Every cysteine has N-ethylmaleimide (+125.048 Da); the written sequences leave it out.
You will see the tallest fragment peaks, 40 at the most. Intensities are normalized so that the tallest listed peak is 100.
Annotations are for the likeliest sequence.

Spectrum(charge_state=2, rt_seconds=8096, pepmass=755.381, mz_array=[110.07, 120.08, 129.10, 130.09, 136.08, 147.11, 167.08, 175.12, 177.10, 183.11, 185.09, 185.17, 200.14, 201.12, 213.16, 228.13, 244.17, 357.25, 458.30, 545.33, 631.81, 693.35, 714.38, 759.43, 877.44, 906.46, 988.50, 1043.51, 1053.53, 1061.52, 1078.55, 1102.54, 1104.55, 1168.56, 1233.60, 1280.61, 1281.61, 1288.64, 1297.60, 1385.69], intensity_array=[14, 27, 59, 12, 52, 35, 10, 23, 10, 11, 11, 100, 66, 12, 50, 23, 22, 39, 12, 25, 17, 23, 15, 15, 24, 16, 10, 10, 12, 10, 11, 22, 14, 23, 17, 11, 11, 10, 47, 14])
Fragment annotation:
y1 +K: 147.11
y3 +PL: 357.25
y4 +T: 458.30
y5 +S: 545.33
y7 +DV: 759.43
y8 +M(ox): 906.46
y9 +F: 1053.53
y10 +D: 1168.56
y11 +Q(deam): 1297.60
b2 +IV: 213.16
y1-H2O: 129.10
y1-NH3: 130.09
y11-CH4SO: 1233.60
a2: 185.17
imm(F): 120.08
Call: IVQ(deam)DFM(ox)DVSTPLK (very strong, 99%)
Modifications: deamidation on Q3 and oxidation on M6
Elemental formula: C67H108N14O23S
Matched intensity: 52%
Bond coverage: 9 of 12
Protein match: Vinculin (Vinc, O46037)
Observed mass: 1508.747 Da
Residues the ladder does not order: I1-V2, D7-V8, P11-L12

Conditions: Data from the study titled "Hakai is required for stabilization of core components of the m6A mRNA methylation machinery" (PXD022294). Sample source (organism): Drosophila melanogaster. Sample conditions: strain: S2R+; material: cells; genotype: control knockdown (lacZ dsRNA). Proteins were proteolysed with trypsin. Instrument used: Q Exactive Plus. Fragmentation used: HCD.